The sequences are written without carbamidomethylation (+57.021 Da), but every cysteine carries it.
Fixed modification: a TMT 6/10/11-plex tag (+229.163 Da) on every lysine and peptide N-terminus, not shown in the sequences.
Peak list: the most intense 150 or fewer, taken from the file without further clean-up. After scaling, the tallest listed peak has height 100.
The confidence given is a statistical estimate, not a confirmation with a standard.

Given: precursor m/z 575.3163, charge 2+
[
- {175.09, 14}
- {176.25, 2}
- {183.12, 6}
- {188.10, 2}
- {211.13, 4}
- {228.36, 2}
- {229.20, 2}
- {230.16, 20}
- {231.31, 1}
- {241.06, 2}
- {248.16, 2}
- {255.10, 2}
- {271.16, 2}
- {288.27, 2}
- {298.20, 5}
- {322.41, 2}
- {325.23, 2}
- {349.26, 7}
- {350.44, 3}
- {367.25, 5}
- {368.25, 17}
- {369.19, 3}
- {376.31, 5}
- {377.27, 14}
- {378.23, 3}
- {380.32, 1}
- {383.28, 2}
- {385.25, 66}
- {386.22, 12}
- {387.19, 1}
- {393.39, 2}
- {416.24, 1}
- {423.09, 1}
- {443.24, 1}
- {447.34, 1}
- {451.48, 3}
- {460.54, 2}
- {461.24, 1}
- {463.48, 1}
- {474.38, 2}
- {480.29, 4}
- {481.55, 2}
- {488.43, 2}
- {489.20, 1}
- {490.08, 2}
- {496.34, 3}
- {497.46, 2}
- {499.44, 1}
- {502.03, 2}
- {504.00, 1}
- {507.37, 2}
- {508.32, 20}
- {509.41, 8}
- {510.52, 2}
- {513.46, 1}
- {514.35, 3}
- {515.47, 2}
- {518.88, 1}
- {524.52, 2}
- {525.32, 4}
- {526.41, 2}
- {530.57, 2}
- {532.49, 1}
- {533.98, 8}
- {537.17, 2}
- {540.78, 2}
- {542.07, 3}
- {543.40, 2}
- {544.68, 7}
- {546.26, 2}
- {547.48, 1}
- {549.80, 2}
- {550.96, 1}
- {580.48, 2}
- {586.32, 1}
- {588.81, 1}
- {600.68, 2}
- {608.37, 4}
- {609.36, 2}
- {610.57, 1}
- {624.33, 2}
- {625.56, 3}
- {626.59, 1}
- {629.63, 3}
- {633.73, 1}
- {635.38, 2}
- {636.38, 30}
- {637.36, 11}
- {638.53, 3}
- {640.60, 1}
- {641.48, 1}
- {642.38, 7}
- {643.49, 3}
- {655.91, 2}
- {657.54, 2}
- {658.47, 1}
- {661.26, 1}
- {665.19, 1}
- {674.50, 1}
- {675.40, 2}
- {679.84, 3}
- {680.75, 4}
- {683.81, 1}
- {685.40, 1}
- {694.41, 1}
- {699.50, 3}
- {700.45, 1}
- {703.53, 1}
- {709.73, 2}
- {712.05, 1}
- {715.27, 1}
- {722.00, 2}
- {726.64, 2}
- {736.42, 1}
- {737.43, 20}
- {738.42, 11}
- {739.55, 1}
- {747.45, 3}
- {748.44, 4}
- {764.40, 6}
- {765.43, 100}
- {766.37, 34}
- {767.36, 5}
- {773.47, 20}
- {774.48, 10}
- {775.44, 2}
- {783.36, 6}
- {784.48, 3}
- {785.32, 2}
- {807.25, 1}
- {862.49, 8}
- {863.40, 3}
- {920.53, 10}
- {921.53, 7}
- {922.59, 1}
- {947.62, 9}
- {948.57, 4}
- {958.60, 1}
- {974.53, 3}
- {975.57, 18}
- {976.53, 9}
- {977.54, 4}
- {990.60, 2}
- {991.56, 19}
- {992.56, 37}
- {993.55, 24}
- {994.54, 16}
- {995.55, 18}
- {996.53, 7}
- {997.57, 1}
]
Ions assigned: 175.09 y1 +R, 385.25 y3 +PI, 514.35 y4 +E, 642.38 y5 +Q, 773.47 y6 +M, 377.27 b1 +F, 508.32 b2 +M, 636.38 b3 +Q, 765.43 b4 +E, 862.49 b5 +P, 975.57 b6 +I, 367.25 y3-H2O, 368.25 y3-NH3, 496.34 y4-H2O, 624.33 y5-H2O, 747.45 b4-H2O, 748.44 b4-NH3, 349.26 a1, 480.29 a2, 608.37 a3, 737.43 a4, 369.19 y3-NH3 iso1, 378.23 b1 iso1, 386.22 y3 iso1, 509.41 b2 iso1, 637.36 b3 iso1, 643.49 y5 iso1, 766.37 b4 iso1, 774.48 y6 iso1, 863.40 b5 iso1, 976.53 b6 iso1
Best match: FMQEPIR - very strong
Modified residues: only the fixed ones
Monoisotopic mass: 1148.6215 Da
Cleavages seen: 6 of 6
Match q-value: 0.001
Taxon: Pelagomonas calceolata
Neutral mass: 1148.618 Da
Stretches of unproven order: none

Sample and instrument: organism=Pelagomonas calceolata. Conditions of this sample: strain: CCMP1756; material: cells; medium: Aquil synthetic seawater; mixed conditions: iron replete, deplete and resupply at high and low light, day and night, plus pooled reference; fraction: 10. The peptides result from digestion with trypsin. Acquisition details: instrument LTQ Orbitrap Velos, fragmentation CID. The fragment scans are low resolution (about ±0.5 m/z).